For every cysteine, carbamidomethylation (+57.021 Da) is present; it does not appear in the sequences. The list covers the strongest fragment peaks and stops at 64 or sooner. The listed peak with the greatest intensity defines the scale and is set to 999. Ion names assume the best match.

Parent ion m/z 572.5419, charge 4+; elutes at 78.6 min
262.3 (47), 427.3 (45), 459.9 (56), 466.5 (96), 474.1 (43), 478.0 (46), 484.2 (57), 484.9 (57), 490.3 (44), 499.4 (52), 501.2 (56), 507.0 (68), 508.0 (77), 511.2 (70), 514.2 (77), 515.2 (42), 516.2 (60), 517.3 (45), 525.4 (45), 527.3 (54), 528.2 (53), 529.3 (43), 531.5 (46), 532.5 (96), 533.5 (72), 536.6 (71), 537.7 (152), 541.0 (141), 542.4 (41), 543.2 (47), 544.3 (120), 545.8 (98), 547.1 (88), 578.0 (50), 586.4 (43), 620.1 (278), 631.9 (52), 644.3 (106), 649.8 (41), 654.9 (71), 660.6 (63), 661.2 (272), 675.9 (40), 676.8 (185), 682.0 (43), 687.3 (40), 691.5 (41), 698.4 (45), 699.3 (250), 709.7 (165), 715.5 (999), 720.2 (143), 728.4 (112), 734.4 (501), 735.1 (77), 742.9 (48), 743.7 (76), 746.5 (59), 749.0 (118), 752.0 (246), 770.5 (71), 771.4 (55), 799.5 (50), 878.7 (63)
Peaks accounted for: 262.3 y2; 691.5 y6; 541.0 y9++; 620.1 y11++; 676.8 y12++; 715.5 y19+++; 734.4 y20+++; 720.2 y13++ or a7
Interpretation: SGYSHSETSLSAIIYLSTKDK
Confidence in the match: firm
PTMs: none
Molecular formula: C100H159N25O36
Monoisotopic mass: 2286.1380 Da
Precursor error: +0.2 ppm

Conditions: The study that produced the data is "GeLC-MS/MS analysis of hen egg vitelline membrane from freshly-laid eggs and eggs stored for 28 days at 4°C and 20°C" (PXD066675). In terms of species, the sample is from Gallus gallus. Digestion was done with trypsin. Instrument | LTQ Orbitrap Velos. Expect fragment mass errors of up to 0.5 m/z.